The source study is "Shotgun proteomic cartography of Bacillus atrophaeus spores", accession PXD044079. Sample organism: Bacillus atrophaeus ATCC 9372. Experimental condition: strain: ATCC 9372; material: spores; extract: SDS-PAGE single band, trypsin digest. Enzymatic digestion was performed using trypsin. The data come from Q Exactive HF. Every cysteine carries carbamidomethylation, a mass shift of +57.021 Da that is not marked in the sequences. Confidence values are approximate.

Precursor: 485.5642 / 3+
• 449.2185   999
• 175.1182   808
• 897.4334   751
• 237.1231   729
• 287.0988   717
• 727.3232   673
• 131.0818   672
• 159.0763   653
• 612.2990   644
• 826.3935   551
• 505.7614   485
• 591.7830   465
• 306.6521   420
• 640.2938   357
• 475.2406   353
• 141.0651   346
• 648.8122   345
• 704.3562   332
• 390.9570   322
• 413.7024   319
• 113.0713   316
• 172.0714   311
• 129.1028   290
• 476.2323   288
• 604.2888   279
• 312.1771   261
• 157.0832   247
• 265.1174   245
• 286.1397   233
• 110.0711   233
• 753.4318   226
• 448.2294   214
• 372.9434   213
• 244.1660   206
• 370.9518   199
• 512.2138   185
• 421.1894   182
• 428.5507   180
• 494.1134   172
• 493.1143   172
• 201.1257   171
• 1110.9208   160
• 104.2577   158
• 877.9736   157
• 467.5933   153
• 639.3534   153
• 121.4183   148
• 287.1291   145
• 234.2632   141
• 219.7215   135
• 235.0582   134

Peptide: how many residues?
13 residues in total.

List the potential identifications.
* GTNGDIAVDHYHR (0.99)

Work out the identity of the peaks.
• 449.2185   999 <y7++>
• 175.1182   808 <y1+>
• 897.4334   751 <y7+>
• 237.1231   729 <?>
• 287.0988   717 <NGD internal>
• 727.3232   673 <y5+>
• 131.0818   672 <a2+>
• 159.0763   653 <b2+>
• 612.2990   644 <y4+>
• 826.3935   551 <y6+>
• 505.7614   485 <y8++>
• 591.7830   465 <y10++>
• 306.6521   420 <y4++>
• 640.2938   357 <y11-NH3++>
• 475.2406   353 <y3+>
• 141.0651   346 <b2-H2O+>
• 648.8122   345 <y11++>
• 704.3562   332 <?>
• 390.9570   322 <?>
• 413.7024   319 <y6++>
• 113.0713   316 <?>
• 172.0714   311 <NG internal>
• 129.1028   290 <?>
• 476.2323   288 <?>
• 604.2888   279 <?>
• 312.1771   261 <y2+>
• 157.0832   247 <?>
• 265.1174   245 <?>
• 286.1397   233 <GDI internal>
• 110.0711   233 <immonium H>
• 753.4318   226 <?>
• 448.2294   214 <?>
• 372.9434   213 <?>
• 244.1660   206 <?>
• 370.9518   199 <?>
• 512.2138   185 <?>
• 421.1894   182 <?>
• 428.5507   180 <?>
• 494.1134   172 <?>
• 493.1143   172 <?>
• 201.1257   171 <?>
• 1110.9208   160 <?>
• 104.2577   158 <?>
• 877.9736   157 <?>
• 467.5933   153 <?>
• 639.3534   153 <?>
• 121.4183   148 <?>
• 287.1291   145 <?>
• 234.2632   141 <?>
• 219.7215   135 <?>
• 235.0582   134 <?>